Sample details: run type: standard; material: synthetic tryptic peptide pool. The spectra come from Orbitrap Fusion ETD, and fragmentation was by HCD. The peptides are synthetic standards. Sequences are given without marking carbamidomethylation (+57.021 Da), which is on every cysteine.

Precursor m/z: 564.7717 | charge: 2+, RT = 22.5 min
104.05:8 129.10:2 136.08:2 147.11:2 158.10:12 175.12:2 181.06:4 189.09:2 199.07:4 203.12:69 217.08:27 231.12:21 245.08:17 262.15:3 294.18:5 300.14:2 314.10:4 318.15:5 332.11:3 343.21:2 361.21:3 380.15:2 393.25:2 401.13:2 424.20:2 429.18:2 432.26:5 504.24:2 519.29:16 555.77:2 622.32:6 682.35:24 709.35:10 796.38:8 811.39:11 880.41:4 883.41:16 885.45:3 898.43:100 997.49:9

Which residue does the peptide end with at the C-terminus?
Residue: arginine (R).

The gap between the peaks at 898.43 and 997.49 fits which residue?
The gap equals 99.06 and corresponds to valine (V), which has a residue mass of 99.07.

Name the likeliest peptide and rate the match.
MVSEYSAVSR (confidence 0.99)

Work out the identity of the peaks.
{"y1 +R": 175.12, "y2 +S": 262.15, "y3 +V": 361.21, "y4 +A": 432.26, "y5 +S": 519.29, "y6 +Y": 682.35, "y7 +E": 811.39, "y8 +S": 898.43, "y9 +V": 997.49, "b2 +MV": 231.12, "b3 +S": 318.15, "y3-H2O": 343.21, "y8-H2O": 880.41, "b3-H2O": 300.14, "b4-H2O": 429.18, "a2": 203.12, "SE-CO internal": 189.09, "SE-H2O internal": 199.07, "SE internal": 217.08, "SEY internal": 380.15, "imm M": 104.05, "imm Y": 136.08}